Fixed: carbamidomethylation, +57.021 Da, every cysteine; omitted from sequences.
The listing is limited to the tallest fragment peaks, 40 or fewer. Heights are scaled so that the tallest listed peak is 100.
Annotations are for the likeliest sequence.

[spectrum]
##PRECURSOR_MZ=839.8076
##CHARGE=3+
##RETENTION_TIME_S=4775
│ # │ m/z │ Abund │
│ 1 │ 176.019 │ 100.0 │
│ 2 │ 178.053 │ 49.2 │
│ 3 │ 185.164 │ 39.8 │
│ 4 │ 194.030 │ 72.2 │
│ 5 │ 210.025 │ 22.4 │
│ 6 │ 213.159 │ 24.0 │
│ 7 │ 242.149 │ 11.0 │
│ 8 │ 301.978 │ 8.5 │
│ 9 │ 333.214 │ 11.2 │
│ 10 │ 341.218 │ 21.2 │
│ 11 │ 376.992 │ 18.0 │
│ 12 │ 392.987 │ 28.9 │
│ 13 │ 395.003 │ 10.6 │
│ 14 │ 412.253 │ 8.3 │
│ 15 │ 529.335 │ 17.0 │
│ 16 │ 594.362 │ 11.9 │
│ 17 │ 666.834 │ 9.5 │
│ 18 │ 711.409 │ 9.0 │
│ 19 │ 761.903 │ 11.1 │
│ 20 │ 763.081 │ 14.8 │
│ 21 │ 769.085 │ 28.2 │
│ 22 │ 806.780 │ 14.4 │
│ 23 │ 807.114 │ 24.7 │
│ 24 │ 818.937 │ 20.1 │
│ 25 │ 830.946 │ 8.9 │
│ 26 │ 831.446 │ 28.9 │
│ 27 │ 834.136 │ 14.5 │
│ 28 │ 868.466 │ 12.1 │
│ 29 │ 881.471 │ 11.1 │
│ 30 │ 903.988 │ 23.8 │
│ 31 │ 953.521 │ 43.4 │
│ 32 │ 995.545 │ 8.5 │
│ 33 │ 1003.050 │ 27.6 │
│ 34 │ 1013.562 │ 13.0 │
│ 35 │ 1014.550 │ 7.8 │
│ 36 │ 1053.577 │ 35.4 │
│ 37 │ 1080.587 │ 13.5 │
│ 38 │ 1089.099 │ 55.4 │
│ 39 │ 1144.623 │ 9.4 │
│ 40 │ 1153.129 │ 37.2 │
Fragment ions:
333.214: y3+ +SVK
529.335: y5+ +PV
818.937: y17++
868.466: y18++ +V
903.988: y19++ +A
953.521: y20++ +V
1003.050: y21++ +V
1053.577: y22++ +T
1089.099: y23++ +A
1153.129: y24++ +Q
769.085: y24+++
806.780: y25+++ +L
213.159: b2+ +VL
341.218: b3+ +Q
412.253: b4+ +A
1080.587: y23-NH3++
1144.623: y24-NH3++
594.362: b6-H2O+
185.164: a2+
834.136: prec-NH3+++
242.149: internal-LQ
807.114: y25+++ 13C
Candidate: VLQATVVAVGSGSKGKGGEIQPVSVK plus a sodium ion in place of a proton (+21.982 Da), site not determined
Confidence: 40%
Other contenders: none of these, 60%
Measured neutral mass: 2516.401 Da

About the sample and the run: Species listed for the study: Homo sapiens and Mus musculus. Enzyme: trypsin. Measured on Q Exactive.